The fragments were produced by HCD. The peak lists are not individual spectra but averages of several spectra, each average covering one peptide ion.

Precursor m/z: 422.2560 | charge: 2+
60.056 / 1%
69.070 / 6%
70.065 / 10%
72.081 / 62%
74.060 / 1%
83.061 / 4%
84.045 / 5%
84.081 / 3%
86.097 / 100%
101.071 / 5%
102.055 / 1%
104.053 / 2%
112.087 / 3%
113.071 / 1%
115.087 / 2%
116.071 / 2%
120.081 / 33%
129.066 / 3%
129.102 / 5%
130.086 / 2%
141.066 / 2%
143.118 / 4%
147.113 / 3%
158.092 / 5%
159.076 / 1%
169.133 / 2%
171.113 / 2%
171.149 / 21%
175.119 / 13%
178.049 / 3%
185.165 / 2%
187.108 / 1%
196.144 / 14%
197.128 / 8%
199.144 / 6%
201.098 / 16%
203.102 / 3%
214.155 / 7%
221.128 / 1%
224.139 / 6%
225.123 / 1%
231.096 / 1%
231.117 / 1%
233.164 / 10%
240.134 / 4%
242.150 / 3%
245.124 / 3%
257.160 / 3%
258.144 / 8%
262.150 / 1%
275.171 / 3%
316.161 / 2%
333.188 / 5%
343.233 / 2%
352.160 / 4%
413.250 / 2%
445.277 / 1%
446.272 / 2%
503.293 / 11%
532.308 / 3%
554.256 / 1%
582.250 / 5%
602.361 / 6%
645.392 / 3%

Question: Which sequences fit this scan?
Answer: QLVGIASR, probability 99%

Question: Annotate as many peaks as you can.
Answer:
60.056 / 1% ?
69.070 / 6% ?
70.065 / 10% ?
72.081 / 62% imm. V
74.060 / 1% ?
83.061 / 4% ?
84.045 / 5% imm. Q-NH3
84.081 / 3% ?
86.097 / 100% imm. L/I
101.071 / 5% a1
102.055 / 1% ?
104.053 / 2% ?
112.087 / 3% imm. R-NH3
113.071 / 1% ?
115.087 / 2% ?
116.071 / 2% ?
120.081 / 33% ?
129.066 / 3% ?
129.102 / 5% ?
130.086 / 2% ?
141.066 / 2% internal-AS-H2O
143.118 / 4% internal-GI-CO
147.113 / 3% ?
158.092 / 5% y1-NH3
159.076 / 1% internal-AS
169.133 / 2% ?
171.113 / 2% internal-GI
171.149 / 21% ?
175.119 / 13% y1
178.049 / 3% ?
185.165 / 2% ?
187.108 / 1% ?
196.144 / 14% ?
197.128 / 8% ?
199.144 / 6% ?
201.098 / 16% ?
203.102 / 3% ?
214.155 / 7% a2
221.128 / 1% ?
224.139 / 6% b2-H2O
225.123 / 1% b2-NH3
231.096 / 1% ?
231.117 / 1% ?
233.164 / 10% ?
240.134 / 4% ?
242.150 / 3% b2
245.124 / 3% y2-NH3
257.160 / 3% ?
258.144 / 8% ?
262.150 / 1% y2
275.171 / 3% ?
316.161 / 2% y3-NH3
333.188 / 5% y3
343.233 / 2% ?
352.160 / 4% ?
413.250 / 2% prec-H2O++
445.277 / 1% ?
446.272 / 2% y4
503.293 / 11% y5
532.308 / 3% ?
554.256 / 1% ?
582.250 / 5% ?
602.361 / 6% y6
645.392 / 3% ?

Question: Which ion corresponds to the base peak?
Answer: The signal at m/z 86.097 corresponds to imm. L/I, namely the immonium ion of leucine or isoleucine.

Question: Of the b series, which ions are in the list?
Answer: b2.